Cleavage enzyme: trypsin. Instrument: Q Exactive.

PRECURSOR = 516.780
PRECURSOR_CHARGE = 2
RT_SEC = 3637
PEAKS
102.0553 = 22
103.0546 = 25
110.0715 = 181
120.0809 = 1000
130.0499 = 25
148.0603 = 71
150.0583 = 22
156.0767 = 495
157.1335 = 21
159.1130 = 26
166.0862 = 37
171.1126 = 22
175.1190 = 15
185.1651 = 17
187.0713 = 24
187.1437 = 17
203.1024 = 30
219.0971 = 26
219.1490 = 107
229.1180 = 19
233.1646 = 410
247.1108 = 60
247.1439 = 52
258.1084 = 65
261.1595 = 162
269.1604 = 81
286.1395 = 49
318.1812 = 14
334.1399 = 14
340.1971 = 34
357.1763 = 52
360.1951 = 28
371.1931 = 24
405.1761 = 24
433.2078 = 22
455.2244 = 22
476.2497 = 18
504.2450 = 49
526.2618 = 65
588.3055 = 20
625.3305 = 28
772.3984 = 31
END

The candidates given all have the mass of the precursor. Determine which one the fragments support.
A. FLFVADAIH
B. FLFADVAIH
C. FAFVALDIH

A (FLFVADAIH). b and y ion matches: 8 for A, 6 for B and 2 for C.

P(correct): 0.99
Fragment matches: [(110.0715, "immonium H"), (120.0809, "immonium F"), (156.0767, "y1"), (171.1126, "VA internal"), (187.0713, "AD internal"), (219.1490, "FV-CO internal"), (233.1646, "a2"), (247.1439, "FV internal"), (258.1084, "ADA internal"), (261.1595, "b2"), (269.1604, "y2"), (286.1395, "VAD internal"), (318.1812, "FVA internal"), (340.1971, "y3"), (357.1763, "VADA internal"), (371.1931, "ADAI internal"), (433.2078, "FVAD internal"), (455.2244, "y4"), (526.2618, "y5"), (625.3305, "y6"), (772.3984, "y7")]